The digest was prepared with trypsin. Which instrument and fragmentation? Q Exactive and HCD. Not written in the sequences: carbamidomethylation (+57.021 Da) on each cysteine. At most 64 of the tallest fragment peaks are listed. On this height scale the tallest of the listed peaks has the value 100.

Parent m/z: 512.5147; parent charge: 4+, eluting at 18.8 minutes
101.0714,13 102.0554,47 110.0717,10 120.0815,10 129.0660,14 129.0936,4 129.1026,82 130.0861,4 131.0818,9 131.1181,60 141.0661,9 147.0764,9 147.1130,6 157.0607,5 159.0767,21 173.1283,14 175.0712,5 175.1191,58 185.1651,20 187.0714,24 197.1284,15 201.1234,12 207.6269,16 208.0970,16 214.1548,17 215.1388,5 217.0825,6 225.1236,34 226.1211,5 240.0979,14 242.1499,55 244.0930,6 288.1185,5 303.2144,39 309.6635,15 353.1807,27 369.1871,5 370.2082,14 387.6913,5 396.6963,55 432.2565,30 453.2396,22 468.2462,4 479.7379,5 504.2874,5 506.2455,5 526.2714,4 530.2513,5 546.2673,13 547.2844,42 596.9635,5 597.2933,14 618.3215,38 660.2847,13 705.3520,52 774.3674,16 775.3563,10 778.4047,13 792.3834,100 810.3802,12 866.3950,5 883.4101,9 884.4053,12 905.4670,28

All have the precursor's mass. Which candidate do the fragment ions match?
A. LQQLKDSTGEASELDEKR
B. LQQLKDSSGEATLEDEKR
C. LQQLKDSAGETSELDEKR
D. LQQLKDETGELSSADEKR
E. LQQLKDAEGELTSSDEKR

D

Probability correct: 0.99
Annotation: 175.1191 = y(1) +R, 303.2144 = y(2) +K, 432.2565 = y(3) +E, 547.2844 = y(4) +D, 618.3215 = y(5) +A, 309.6635 = y(5)²⁺, 705.3520 = y(6) +S, 353.1807 = y(6)²⁺, 792.3834 = y(7) +S, 396.6963 = y(7)²⁺, 905.4670 = y(8) +L, 453.2396 = y(8)²⁺, 546.2673 = y(10)²⁺ +GE, 242.1499 = b(2) +LQ, 370.2082 = b(3) +Q, 207.6269 = y(3)-H2O²⁺, 530.2513 = y(4)-NH3, 774.3674 = y(7)-H2O, 775.3563 = y(7)-NH3, 387.6913 = y(7)-H2O²⁺, 225.1236 = b(2)-NH3, 214.1548 = a(2), 131.0818 = TG-CO internal, 141.0661 = TG-H2O internal, 147.0764 = SS-CO internal, 157.0607 = SS-H2O internal, 159.0767 = TG internal, 173.1283 = LS-CO internal, 175.0712 = SS internal, 187.0714 = GE internal, 201.1234 = LS internal, 288.1185 = ETG internal, 101.0714 = imm(Q), 102.0554 = imm(E)